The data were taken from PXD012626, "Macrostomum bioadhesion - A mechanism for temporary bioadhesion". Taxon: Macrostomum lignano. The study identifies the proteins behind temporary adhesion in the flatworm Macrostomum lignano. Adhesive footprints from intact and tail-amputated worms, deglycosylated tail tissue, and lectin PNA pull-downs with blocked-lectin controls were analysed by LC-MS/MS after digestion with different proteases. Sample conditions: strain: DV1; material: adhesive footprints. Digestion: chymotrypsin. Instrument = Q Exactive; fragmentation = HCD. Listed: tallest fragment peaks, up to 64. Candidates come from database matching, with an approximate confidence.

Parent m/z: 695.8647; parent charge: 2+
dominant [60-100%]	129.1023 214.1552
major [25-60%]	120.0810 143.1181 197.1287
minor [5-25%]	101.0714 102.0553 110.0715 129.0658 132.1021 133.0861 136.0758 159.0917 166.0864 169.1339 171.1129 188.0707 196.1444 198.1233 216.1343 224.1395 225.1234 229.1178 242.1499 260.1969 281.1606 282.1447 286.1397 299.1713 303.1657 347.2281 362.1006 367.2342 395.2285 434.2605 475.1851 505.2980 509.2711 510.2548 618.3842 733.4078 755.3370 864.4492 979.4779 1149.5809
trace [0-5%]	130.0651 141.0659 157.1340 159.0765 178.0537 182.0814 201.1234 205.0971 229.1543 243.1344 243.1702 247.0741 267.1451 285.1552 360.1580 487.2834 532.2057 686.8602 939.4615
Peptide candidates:
  QLGLDMDLASSKL	almost certain
Elemental formula: C59H103N15O21S | Calculated monoisotopic mass: 1389.7174 Da | Intensity explained: 46% | Bond coverage: 11 of 12 | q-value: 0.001 | Residues the ladder does not order: Q1-L2
Labelled peaks:
- a2, 214.1552
- y4, 434.2605
- y2, 260.1969
- GLD internal, 286.1397
- b2, 242.1499
- b2-NH3, 225.1234
- y5, 505.2980
- y9, 979.4779
- a1, 101.0714
- y3, 347.2281
- y11, 1149.5809
- b2-H2O, 224.1395
- b3, 299.1713
- b5-NH3, 510.2548
- b5-H2O, 509.2711
- y6, 618.3842
- DMD internal, 362.1006
- b7-H2O, 755.3370
- SSK internal, 303.1657
- b3-H2O, 281.1606
- y8, 864.4492
- b4-NH3, 395.2285
- y7, 733.4078
- y1, 132.1021
- b3-NH3, 282.1447
- LDMD internal, 475.1851
- parent-H2O 2+, 686.8602
- SSK-H2O internal, 285.1552
- b9-H2O, 939.4615
- y5-H2O, 487.2834
- LDM internal, 360.1580
- y2-NH3, 243.1702